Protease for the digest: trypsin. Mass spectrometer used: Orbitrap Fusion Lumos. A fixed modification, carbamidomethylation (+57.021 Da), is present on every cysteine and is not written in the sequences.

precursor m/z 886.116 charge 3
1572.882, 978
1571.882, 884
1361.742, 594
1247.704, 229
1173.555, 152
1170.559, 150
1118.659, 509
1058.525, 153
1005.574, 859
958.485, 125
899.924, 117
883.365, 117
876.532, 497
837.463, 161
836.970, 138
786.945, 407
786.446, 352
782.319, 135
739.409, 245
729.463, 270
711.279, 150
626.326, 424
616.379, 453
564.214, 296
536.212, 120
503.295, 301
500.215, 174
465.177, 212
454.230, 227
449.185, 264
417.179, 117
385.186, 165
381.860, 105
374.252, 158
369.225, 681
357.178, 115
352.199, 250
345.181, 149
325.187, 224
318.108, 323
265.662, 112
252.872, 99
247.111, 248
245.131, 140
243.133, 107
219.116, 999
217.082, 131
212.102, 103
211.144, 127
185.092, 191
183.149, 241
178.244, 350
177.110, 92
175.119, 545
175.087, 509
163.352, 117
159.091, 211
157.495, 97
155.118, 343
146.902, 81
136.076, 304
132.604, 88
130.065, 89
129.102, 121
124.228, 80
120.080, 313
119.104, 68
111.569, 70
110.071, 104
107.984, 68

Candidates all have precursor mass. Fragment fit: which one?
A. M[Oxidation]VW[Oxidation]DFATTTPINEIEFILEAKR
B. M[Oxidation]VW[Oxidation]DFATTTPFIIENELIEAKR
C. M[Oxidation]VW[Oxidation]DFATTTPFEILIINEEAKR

The answer is M[Oxidation]VW[Oxidation]DFATTTPINEIEFILEAKR, option A.

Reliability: probable
Matched peaks:
imm F	120.080
imm W	159.091
y1	175.119
internal PI-CO	183.149
internal PI	211.144
a2	219.116
internal EI	243.133
b2	247.111
internal W[Oxidation]D	318.108
internal PIN	325.187
internal INE	357.178
y3	374.252
b3-CH4SO	385.186
internal VW[Oxidation]D	417.179
b3	449.185
internal PINE	454.230
internal W[Oxidation]DF	465.177
b4-CH4SO	500.215
y4	503.295
internal W[Oxidation]DFA	536.212
b4	564.214
y5	616.379
b5	711.279
y6	729.463
b6	782.319
y13++	786.446
y13++ 13C	786.945
y14++	836.970
y7	876.532
b7	883.365
y8	1005.574
y9	1118.659
y10	1247.704
y11	1361.742
y13	1571.882
y13 13C	1572.882